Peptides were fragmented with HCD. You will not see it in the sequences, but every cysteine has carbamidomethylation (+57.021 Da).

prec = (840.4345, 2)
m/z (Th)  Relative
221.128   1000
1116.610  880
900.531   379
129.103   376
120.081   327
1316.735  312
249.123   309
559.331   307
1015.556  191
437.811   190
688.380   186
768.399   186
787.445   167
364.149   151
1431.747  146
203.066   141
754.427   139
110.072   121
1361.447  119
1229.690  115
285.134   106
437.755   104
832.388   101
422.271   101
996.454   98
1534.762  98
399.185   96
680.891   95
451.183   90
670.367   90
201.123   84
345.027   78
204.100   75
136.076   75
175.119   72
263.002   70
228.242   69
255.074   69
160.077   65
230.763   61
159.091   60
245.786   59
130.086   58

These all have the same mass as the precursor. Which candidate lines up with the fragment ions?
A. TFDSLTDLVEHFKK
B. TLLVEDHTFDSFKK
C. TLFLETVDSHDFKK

Answer: A (TFDSLTDLVEHFKK). Matches among the b and y ions: 13 for A, 1 for B and 1 for C.

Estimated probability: 0.99
Marked peaks:
422.271 → y3
559.331 → y4
688.380 → y5
787.445 → y6
900.531 → y7
1015.556 → y8
1116.610 → y9
1229.690 → y10
1316.735 → y11
1431.747 → y12
249.123 → b2
364.149 → b3
451.183 → b4
129.103 → y1-H2O
130.086 → y1-NH3
670.367 → y5-H2O
221.128 → a2
201.123 → internal SL
203.066 → internal DS
285.134 → internal HF
110.072 → H immonium
120.081 → F immonium